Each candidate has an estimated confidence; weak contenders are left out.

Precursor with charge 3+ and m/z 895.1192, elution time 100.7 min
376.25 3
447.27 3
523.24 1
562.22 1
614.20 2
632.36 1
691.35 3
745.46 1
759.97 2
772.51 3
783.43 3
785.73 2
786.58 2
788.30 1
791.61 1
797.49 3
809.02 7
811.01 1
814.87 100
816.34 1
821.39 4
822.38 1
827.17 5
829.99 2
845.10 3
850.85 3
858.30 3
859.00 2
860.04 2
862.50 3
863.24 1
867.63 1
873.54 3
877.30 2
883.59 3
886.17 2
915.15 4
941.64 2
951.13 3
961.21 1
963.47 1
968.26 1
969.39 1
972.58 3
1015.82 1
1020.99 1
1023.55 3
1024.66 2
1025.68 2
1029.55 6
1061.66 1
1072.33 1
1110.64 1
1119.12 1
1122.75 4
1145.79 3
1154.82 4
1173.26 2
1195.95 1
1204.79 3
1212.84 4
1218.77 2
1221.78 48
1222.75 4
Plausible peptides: {"LQPTWNDLGDK(tmt)YNSMEDAK(tmt)": 0.99}
Precursor mass error: -0.3 ppm | Backbone bonds with an ion: 10 of 18 | Measured neutral mass: 2682.336 Da
Annotated peaks: y1 = 376.25, y2 = 447.27, y4 = 691.35, y7 = 1023.55, y9^2+ = 772.51, y12^2+ = 915.15, y13^2+ = 972.58, y14^2+ = 1029.55, y15^2+ = 1122.75, y17^2+ = 1221.78, y17^3+ = 814.87, b18^2+ = 1154.82, y7 isotope = 1024.66

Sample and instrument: Sample organism: Homo sapiens. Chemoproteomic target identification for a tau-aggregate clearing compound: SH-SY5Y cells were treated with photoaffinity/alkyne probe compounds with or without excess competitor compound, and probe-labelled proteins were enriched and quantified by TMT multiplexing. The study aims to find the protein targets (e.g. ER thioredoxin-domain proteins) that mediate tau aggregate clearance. Experimental condition: strain: SH-SY5Y; material: cell lysate; extract: streptavidin enrichment of probe-labelled proteins. The sample was digested using trypsin. The instrument in this experiment was Orbitrap Fusion Lumos; ions were fragmented by CID. MS2 resolution: low (0.5 m/z tolerance).